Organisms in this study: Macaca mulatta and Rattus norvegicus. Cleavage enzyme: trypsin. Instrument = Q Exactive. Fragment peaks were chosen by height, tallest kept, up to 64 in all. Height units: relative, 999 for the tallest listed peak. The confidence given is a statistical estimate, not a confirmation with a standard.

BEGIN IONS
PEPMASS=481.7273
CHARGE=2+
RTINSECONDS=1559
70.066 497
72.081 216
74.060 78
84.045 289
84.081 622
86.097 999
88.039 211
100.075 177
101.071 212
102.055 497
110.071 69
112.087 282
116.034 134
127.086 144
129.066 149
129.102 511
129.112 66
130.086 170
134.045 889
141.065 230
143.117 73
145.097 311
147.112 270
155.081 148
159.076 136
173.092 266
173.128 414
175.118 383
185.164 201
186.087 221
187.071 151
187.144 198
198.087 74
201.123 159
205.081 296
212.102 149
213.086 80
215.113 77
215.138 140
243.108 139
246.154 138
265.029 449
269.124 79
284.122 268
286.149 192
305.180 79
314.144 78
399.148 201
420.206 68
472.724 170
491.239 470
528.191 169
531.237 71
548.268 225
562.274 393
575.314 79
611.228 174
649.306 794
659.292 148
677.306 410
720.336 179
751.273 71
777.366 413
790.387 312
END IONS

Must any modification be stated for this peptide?
Affirmative: carbamidomethylation on C10.

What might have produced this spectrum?
GGAGASAGVC[Carbamidomethyl]R (0.99)

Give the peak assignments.
Imm-V at 72.081 | Imm-R-17 at 112.087 | Imm-R at 129.112 | y1 at 175.118 | b3 at 186.087 | a4 at 215.113 | b4 at 243.108 | a5 at 286.149 | b5 at 314.144 | precursor-18(2+) at 472.724 | y4 at 491.239 | y5 at 562.274 | y6 at 649.306 | y7 at 720.336 | y8 at 777.366

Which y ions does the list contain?
y1, y4, y5, y6, y7 and y8.

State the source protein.
APC membrane recruitment protein 2 (AMER2, F7HQM9, Macaca mulatta), residues 17 to 27; the same sequence is also encoded elsewhere (other genes: 1).